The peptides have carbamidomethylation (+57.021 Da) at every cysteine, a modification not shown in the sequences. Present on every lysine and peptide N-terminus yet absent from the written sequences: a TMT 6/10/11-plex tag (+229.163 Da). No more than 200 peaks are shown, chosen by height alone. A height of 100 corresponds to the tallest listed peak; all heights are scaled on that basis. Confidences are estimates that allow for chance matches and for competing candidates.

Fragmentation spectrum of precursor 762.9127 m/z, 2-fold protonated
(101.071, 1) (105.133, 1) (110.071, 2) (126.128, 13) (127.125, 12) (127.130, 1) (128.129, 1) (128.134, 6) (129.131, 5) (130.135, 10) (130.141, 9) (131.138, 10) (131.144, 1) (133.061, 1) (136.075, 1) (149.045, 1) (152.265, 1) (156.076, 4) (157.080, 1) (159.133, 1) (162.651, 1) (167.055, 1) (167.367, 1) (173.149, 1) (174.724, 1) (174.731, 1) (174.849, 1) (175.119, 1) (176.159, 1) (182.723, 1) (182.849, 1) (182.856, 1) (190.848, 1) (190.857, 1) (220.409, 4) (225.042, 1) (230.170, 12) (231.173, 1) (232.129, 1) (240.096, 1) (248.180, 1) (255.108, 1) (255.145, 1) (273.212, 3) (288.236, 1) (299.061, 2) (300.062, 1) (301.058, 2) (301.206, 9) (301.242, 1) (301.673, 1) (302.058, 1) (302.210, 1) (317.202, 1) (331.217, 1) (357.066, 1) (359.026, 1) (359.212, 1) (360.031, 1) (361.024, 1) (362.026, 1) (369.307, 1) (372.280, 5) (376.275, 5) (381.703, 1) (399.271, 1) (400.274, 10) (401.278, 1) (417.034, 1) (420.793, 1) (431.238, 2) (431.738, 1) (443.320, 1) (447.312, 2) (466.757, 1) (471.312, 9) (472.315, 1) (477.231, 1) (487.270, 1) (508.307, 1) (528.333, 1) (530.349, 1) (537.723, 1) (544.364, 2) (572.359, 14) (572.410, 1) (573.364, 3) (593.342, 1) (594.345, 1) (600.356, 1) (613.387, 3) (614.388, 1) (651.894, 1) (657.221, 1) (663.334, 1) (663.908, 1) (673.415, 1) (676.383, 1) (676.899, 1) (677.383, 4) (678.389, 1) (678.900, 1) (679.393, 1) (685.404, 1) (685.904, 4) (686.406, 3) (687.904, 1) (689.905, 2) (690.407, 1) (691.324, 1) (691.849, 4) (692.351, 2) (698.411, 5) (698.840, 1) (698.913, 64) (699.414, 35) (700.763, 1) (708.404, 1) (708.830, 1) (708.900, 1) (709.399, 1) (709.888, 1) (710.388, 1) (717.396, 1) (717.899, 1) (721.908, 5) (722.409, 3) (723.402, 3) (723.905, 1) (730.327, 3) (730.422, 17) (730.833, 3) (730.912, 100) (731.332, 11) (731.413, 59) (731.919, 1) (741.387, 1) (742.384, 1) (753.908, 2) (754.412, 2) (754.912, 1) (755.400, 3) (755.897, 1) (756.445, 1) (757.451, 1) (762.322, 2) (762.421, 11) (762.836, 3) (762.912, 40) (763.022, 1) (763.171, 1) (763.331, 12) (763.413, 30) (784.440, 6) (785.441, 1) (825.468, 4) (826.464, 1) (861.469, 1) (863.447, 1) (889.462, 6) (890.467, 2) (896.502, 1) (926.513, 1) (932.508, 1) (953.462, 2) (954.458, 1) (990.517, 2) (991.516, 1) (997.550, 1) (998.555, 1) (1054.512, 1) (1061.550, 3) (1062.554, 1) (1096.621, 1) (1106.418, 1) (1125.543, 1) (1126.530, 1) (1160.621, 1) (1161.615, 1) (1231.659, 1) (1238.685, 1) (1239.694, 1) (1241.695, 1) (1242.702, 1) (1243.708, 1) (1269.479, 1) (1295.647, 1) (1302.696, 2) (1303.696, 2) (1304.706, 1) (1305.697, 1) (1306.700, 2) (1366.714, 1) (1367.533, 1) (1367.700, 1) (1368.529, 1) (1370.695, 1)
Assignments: 126.128 [tag reporter], 127.125 [tag reporter], 127.130 [tag reporter], 128.129 [tag reporter], 128.134 [tag reporter], 129.131 [tag reporter], 130.135 [tag reporter], 130.141 [tag reporter], 131.138 [tag reporter], 131.144 [tag reporter], 230.170 [tag ion], 231.173 [tag ion iso1], 273.212 [a1], 301.206 [b1], 372.280 [a2], 376.275 [y1], 400.274 [b2], 401.278 [b2 iso1], 443.320 [a3], 447.312 [y2], 471.312 [b3], 472.315 [b3 iso1], 477.231 [y6++], 530.349 [y3-CH4SO], 544.364 [a4], 572.359 [b4], 573.364 [b4 iso1], 677.383 [y4-CH4SO], 678.389 [y4-CH4SO iso1], 730.912 [parent-CH4SO++], 731.413 [parent-CH4SO++ iso1], 731.919 [parent-CH4SO++ iso2], 741.387 [y4], 742.384 [y4 iso1], 753.908 [parent-H2O++], 754.412 [parent-H2O++ iso1], 754.912 [parent-H2O++ iso2], 756.445 [a6], 757.451 [a6 iso1], 762.912 [parent++], 784.440 [b6], 785.441 [b6 iso1], 889.462 [y6-CH4SO], 890.467 [y6-CH4SO iso1], 953.462 [y6], 954.458 [y6 iso1], 990.517 [y7-CH4SO], 991.516 [y7-CH4SO iso1], 1054.512 [y7], 1061.550 [y8-CH4SO], 1062.554 [y8-CH4SO iso1], 1125.543 [y8], 1160.621 [y9-CH4SO], 1161.615 [y9-CH4SO iso1]
Proposed sequence: AVATPDM[Oxidation]M[Oxidation]AK
Certainty: firm, 99%
Modified residues: oxidation on M7 and oxidation on M8
Molecular formula: C59[13C]8H115N13[15N]2O20S2
Precursor error: +1.0 ppm
Explained intensity: 53%
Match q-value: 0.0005
From protein: Large ribosomal subunit protein uL1 (rplA, A0A6P1ZIH1)
Location: 113-122
Taxon: Oceanidesulfovibrio marinus
Order not shown by the fragments: P5-D6

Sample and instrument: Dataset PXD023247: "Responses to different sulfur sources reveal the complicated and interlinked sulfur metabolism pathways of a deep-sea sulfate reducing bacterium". Sample from Oceanidesulfovibrio marinus. The proteins had been digested by trypsin. Spectra were recorded on Q Exactive Plus using HCD fragmentation.